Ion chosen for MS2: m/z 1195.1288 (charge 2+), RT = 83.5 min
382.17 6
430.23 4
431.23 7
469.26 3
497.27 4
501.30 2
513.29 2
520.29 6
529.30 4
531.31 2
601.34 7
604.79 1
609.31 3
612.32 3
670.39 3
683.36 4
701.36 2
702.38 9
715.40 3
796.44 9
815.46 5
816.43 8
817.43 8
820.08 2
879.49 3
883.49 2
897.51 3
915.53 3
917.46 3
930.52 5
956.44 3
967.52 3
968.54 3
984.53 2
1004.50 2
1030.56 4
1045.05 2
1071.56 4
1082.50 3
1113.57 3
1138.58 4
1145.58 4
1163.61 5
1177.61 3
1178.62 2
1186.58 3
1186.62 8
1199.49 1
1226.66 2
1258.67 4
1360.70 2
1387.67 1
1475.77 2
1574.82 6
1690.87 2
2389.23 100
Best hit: LSTQVATLTSELDTLNTAVQQR
Match probability: 99%
Molecular formula: C100H173N29O38
Calculated mass: 2388.2496 Da
Precursor mass error: -2.8 ppm
Backbone bonds with an ion: 11 of 21
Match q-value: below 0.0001
Protein: Nuclear mitotic apparatus protein 1 (NUMA1, A0ABI0P0E9)
Position in protein: 495-516
Protein's organism: Bos taurus
Measured neutral mass: 2388.243 Da
Marked peaks: 430.23 [b4], 431.23 [y3], 501.30 [a5], 529.30 [b5], 601.34 [y5], 683.36 [b7-H2O], 702.38 [y6], 796.44 [b8-H2O], 816.43 [y7], 817.43 [y7 M+1], 897.51 [b9-H2O], 915.53 [b9], 984.53 [b10-H2O], 1030.56 [y9], 1113.57 [b11-H2O], 1138.58 [y21++], 1145.58 [y10], 1186.62 [p-NH3++], 1226.66 [b12-H2O], 1258.67 [y11], 2389.23 [p]

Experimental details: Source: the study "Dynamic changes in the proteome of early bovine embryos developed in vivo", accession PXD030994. The sample was sourced from Bos taurus. Recorded for this sample: strain: Holstein (donor dams); material: pooled embryos; setting: developed in vivo; time: 8-12 cell stage. Cleavage enzyme: trypsin. Mass spectrometer: timsTOF Pro.